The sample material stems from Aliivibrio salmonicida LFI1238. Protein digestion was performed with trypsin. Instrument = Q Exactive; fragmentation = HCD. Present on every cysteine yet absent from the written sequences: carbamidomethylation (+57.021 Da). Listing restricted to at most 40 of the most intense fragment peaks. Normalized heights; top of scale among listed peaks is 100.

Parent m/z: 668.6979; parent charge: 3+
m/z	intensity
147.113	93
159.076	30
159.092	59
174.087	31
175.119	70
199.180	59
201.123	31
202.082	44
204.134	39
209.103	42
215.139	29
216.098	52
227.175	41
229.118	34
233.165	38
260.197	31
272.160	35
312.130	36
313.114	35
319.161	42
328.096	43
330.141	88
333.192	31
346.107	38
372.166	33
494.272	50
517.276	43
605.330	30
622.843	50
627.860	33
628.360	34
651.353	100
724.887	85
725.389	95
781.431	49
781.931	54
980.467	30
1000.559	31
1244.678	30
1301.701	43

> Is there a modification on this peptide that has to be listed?
No.

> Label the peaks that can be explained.
147.113 is y1; 333.192 is y2; 517.276 is y4; 1000.559 is y8; 1244.678 is y10; 622.843 is y10^2; 1301.701 is y11; 651.353 is y11^2; 724.887 is y12^2; 781.431 is y13^2; 202.082 is b2; 330.141 is b3; 312.130 is b3-18; 313.114 is b3-17; 174.087 is a2; 199.180 is int LL-28; 216.098 is int SQ; 227.175 is int LL; 159.092 is imm W; 725.389 is y12^2 13C; 781.931 is y13^2 13C

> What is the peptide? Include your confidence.
NSQLLFGPFVDRLPSWK (99%)

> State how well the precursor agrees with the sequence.
Against the calculated m/z of 668.6949, the error is +4.5 ppm.

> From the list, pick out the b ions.
b2 and b3.

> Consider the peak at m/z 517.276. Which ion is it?
m/z 517.276 corresponds to y4, i.e. the last 4 residues (PSWK), charge 1+.